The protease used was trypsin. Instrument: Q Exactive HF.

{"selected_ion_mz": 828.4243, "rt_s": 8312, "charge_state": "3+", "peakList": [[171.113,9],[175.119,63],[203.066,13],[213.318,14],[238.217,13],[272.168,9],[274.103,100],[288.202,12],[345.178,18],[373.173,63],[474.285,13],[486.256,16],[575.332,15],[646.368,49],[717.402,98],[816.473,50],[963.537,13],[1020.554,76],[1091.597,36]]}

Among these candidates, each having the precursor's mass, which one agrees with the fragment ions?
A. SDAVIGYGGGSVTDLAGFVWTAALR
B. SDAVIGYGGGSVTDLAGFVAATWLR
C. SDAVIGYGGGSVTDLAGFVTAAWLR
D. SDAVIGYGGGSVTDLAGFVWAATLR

Best fit: B
Counting the matched b and y ions gives 11 for A, 14 for B, 12 for C and 11 for D.

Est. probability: 99%
Annotated peaks:
ion	m/z
b3	274.103
y6	717.402
y9	1020.554
b4	373.173
y1	175.119
y7	816.473
y5	646.368
y10	1091.597
a4	345.178
b5	486.256
y4	575.332
y8	963.537
y3	474.285
b2	203.066
y2	288.202
int AV	171.113